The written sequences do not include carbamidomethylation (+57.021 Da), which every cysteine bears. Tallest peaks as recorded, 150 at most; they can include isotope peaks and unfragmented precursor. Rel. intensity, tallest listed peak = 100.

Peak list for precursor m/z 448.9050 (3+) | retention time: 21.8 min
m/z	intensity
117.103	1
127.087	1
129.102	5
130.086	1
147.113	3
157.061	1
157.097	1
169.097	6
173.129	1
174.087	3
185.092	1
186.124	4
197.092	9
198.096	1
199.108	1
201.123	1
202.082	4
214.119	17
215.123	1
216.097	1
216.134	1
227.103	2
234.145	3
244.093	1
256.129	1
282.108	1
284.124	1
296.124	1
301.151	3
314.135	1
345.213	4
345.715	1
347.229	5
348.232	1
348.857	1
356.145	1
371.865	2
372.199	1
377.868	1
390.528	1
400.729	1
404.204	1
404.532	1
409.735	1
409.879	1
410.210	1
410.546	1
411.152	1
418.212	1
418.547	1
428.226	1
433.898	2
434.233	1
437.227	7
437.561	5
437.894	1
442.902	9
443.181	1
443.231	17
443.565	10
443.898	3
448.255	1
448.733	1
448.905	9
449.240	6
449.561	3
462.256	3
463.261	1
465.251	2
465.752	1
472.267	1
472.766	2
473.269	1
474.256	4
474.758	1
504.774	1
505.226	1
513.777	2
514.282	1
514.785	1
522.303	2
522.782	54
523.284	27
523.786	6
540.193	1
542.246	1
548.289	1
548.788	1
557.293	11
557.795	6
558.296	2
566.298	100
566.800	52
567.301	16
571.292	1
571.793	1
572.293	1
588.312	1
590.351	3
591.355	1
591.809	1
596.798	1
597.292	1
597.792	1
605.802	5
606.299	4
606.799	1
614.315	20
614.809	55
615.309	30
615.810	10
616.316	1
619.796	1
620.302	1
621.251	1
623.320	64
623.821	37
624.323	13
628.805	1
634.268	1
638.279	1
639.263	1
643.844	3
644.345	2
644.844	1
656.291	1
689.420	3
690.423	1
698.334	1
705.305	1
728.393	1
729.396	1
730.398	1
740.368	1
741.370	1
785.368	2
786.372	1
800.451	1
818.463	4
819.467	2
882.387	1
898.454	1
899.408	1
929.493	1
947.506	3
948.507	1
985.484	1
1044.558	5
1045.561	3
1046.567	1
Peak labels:
* 147.113 = y1
* 234.145 = y2
* 347.229 = y3
* 462.256 = y4
* 590.351 = y5
* 689.420 = y6
* 345.213 = y6²⁺
* 818.463 = y7
* 409.735 = y7²⁺
* 947.506 = y8
* 474.256 = y8²⁺
* 1044.558 = y9
* 522.782 = y9²⁺
* 348.857 = y9³⁺
* 566.298 = y10²⁺
* 377.868 = y10³⁺
* 623.320 = y11²⁺
* 214.119 = b2
* 301.151 = b3
* 656.291 = b6
* 129.102 = y1-H2O
* 130.086 = y1-NH3
* 216.134 = y2-H2O
* 800.451 = y7-H2O
* 400.729 = y7-H2O²⁺
* 929.493 = y8-H2O
* 465.251 = y8-H2O²⁺
* 513.777 = y9-H2O²⁺
* 557.293 = y10-H2O²⁺
* 614.315 = y11-H2O²⁺
* 614.809 = y11-NH3²⁺
* 197.092 = b2-NH3
* 284.124 = b3-NH3
* 638.279 = b6-H2O
* 639.263 = b6-NH3
* 186.124 = a2
* 442.902 = p-H2O³⁺
* 443.231 = p-NH3³⁺
* 448.905 = p³⁺
* 157.097 = internal SP-CO
* 173.129 = internal LS-CO
* 174.087 = internal NS-CO
* 185.092 = internal SP
* 199.108 = internal PE-CO
* 201.123 = internal LS
* 202.082 = internal NS
* 227.103 = internal PE
* 296.124 = internal SPE-H2O
* 314.135 = internal SPE
* 356.145 = internal PEE
* 698.334 = internal PEEVKD
* 198.096 = b2-NH3 isotope
* 215.123 = b2 isotope
* 345.715 = y6²⁺ isotope
* 348.232 = y3 isotope
* 443.565 = p-NH3³⁺ isotope
* 443.898 = p-NH3³⁺ 2nd isotope
* 449.240 = p³⁺ isotope
* 463.261 = y4 isotope
* 465.752 = y8-H2O²⁺ isotope
* 474.758 = y8²⁺ isotope
* 514.282 = y9-H2O²⁺ isotope
* 514.785 = y9-H2O²⁺ 2nd isotope
* 523.284 = y9²⁺ isotope
* 523.786 = y9²⁺ 2nd isotope
* 557.795 = y10-H2O²⁺ isotope
* 558.296 = y10-H2O²⁺ 2nd isotope
* 566.800 = y10²⁺ isotope
* 567.301 = y10²⁺ 2nd isotope
* 591.355 = y5 isotope
* 615.309 = y11-NH3²⁺ isotope
* 615.810 = y11-NH3²⁺ 2nd isotope
* 616.316 = y11-NH3²⁺ 3rd isotope
* 623.821 = y11²⁺ isotope
* 624.323 = y11²⁺ 2nd isotope
* 690.423 = y6 isotope
* 819.467 = y7 isotope
* 948.507 = y8 isotope
* 1045.561 = y9 isotope
* 1046.567 = y9 2nd isotope
Candidates:
#1 VNSPEEVKDLSK [0.99]
Mods: none | Chemical formula: C57H97N15O22 | Mass error: -0.1 ppm | Intensity explained: 88% | Neutral mass: 1343.693 Da | Order not fixed by the main ion series: none

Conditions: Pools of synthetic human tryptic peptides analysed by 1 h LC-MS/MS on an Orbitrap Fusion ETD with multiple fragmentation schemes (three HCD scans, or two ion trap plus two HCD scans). Experimental condition: run type: standard. Fragmentation mode: HCD. Source: synthetic peptides.